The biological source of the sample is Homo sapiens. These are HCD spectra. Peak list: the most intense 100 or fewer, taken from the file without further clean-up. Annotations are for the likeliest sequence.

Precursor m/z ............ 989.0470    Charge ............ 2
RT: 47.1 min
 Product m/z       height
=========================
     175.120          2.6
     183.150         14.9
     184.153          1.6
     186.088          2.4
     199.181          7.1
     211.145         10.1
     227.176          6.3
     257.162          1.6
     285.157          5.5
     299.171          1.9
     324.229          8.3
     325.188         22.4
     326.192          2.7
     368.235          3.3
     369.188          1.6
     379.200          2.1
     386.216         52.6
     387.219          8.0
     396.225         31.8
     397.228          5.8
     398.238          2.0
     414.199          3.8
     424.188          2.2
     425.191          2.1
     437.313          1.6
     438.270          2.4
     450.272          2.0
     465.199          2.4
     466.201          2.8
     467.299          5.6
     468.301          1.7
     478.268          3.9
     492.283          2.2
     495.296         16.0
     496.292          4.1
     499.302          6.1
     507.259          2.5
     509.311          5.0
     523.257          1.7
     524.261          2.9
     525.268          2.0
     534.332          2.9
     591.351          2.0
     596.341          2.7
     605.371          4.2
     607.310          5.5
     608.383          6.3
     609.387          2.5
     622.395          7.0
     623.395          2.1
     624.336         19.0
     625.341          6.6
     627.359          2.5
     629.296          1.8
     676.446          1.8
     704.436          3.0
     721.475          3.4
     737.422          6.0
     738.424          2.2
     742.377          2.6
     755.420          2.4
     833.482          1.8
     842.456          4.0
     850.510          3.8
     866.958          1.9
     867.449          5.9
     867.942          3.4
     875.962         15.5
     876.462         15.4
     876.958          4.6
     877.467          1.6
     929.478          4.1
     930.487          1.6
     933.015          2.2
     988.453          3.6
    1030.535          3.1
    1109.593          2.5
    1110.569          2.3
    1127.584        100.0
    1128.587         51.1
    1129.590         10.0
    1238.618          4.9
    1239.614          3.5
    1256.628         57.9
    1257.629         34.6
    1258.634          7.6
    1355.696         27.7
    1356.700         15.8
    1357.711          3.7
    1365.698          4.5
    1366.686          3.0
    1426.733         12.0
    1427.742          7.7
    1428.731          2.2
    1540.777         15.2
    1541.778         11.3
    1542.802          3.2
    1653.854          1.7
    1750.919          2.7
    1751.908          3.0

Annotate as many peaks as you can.
1127.584 → y10
1256.628 → y11
386.216 → y3
1128.587 → y10+i
1257.629 → y11+i
396.225 → int PINA
1355.696 → y12
325.188 → int PIN
624.336 → int PINAVE
495.296 → int PINAV
1356.700 → y12+i
875.962 → y16²⁺
876.462 → y16²⁺+i
1540.777 → y14
183.150 → int LP-CO
1426.733 → y13
1541.778 → y14+i
211.145 → int LP
1129.590 → y10+2i
324.229 → b3
387.219 → y3+i
1427.742 → y13+i
1258.634 → y11+2i
199.181 → a2
622.395 → b6
625.341 → int PINAVE+i
227.176 → b2
499.302 → y4
867.449 → y16-NH3²⁺
397.228 → int PINA+i
285.157 → int NAV
1238.618 → y11-H2O
876.958 → y16²⁺+2i
605.371 → b6-NH3
929.478 → y8
842.456 → y7
414.199 → int NAVE
850.510 → b8
1357.711 → y12+2i
1239.614 → y11-H2O+i
1030.535 → y9
1751.908 → y16+i
704.436 → b7-NH3
534.332 → b5-NH3
1750.919 → y16
326.192 → int PIN+i
175.120 → y1
627.359 → y5
507.259 → y9-NH3²⁺
438.270 → int LPIN
755.420 → y6
186.088 → int NA
1110.569 → y10-NH3
623.395 → b6+i
398.238 → int INAV
299.171 → int INA
866.958 → y16-H2O²⁺
833.482 → b8-NH3
1653.854 → y15
930.487 → y8+i
437.313 → b4
369.188 → y3-NH3
877.467 → y16²⁺+3i
184.153 → int LP-CO+i

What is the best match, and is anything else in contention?
LLPINAVEPTSSQQIPNR
Reliability: secure

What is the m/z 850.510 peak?
m/z 850.510 is labelled b8, which refers to the first 8 residues (LLPINAVE), charge 1+.

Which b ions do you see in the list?
b2, b3, b4, b6 and b8.

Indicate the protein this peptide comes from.
Probable methyltransferase-like protein 25 (METTL25, Q8N6Q8), residues 317 to 334.

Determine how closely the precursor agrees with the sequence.
Taking 989.0418 as the calculated m/z, the error equals +5.2 ppm.